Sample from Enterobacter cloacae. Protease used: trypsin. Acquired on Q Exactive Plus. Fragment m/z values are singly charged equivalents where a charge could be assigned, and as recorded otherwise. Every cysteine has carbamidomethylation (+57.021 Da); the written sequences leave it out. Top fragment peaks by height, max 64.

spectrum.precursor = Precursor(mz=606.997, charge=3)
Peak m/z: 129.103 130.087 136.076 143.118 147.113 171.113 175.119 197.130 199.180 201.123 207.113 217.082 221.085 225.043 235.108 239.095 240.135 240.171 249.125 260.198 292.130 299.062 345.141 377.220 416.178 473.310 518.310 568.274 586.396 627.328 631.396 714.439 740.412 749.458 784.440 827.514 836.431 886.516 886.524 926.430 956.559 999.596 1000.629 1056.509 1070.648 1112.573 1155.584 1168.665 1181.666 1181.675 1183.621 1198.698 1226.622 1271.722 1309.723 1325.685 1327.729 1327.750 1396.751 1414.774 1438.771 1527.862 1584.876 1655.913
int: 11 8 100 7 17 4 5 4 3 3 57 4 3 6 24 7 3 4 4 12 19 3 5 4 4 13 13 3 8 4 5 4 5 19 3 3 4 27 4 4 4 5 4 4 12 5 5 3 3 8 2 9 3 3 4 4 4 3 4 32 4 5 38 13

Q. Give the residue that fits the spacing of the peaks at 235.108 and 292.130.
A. For a gap of 57.022, the match is glycine (G), with residue mass 57.021.

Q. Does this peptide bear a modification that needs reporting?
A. No, none to report.

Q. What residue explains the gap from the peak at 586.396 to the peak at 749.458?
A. The distance between the peaks is 163.062, which fits the residue mass of tyrosine (Y), 163.063.

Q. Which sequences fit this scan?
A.
- YAGLSEQALHYIGGVIK 0.99

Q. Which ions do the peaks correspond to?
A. 136.076 = imm(Y), 207.113 = a2, 1584.876 = y15, 1414.774 = y13, 886.516 = y8, 235.108 = b2, 749.458 = y7, 292.130 = b3, 147.113 = y1, 1655.913 = y16, 473.310 = y5, 1070.648 = y10, 260.198 = y2, 129.103 = y1-18, 1198.698 = y11, 586.396 = y6, 130.087 = y1-17, 143.118 = GL-28 internal, 1527.862 = y14, 999.596 = y9, 345.141 = SEQ internal, 416.178 = SEQA internal, 171.113 = GL internal, 217.082 = SE internal, 1396.751 = y13-18, 1327.729 = y12, 1309.723 = y12-18, 1181.666 = y11-17, 201.123 = LS internal

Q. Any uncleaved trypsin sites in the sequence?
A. No site was missed.

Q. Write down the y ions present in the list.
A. y1, y2, y5, y6, y7, y8, y9, y10, y11, y12, y13, y14, y15 and y16.

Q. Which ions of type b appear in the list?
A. b2 and b3.